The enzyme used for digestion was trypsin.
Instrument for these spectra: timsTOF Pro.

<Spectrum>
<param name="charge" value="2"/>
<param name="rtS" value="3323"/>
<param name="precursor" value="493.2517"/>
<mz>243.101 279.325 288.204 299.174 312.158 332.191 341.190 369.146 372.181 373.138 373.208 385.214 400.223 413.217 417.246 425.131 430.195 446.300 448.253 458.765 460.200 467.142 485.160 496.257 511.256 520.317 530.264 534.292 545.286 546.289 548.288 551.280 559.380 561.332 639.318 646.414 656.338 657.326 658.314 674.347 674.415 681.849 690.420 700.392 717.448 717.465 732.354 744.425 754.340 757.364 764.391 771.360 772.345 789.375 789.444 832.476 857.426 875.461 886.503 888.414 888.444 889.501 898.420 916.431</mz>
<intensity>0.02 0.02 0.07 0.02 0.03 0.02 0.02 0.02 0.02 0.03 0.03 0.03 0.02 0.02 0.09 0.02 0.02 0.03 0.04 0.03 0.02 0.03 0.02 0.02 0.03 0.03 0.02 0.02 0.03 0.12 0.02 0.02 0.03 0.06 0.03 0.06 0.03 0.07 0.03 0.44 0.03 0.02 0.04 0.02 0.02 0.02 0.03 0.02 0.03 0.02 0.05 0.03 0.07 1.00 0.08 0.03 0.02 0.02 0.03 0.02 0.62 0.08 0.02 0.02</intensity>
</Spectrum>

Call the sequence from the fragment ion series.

In neutral form, the 2+ precursor at m/z 493.2517 has a mass of 984.489 Da.

y ladder from the C-terminus, baseline water + proton = 19.018:
y2 288.204: +269.186 = a gap that may be L/I + R (this step gives no order)
y3 417.246: +129.042 = E
y4 546.289: +129.043 = E
y5 674.347: +128.058 = Q
y6 789.375: +115.028 = D
y7 888.444: +99.069 = V
Between the last y ion and the whole peptide (MH+): 97.05 = P

The steps fix PVDQEE[gap 269.186], where a mass stands for residues that they leave open.

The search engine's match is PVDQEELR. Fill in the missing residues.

LR weighs 269.185, for the gap of 269.186.
Whole peptide: calculated 984.488 Da, measured 984.489.

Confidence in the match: very strong
Matched peaks: 288.204 [y_2] | 312.158 [b_3] | 373.138 [internal DQE] | 400.223 [y_3-NH3] | 417.246 [y_3] | 546.289 [y_4] | 656.338 [y_5-H2O] | 657.326 [y_5-NH3] | 674.347 [y_5] | 771.360 [y_6-H2O] | 772.345 [y_6-NH3] | 789.375 [y_6] | 888.444 [y_7]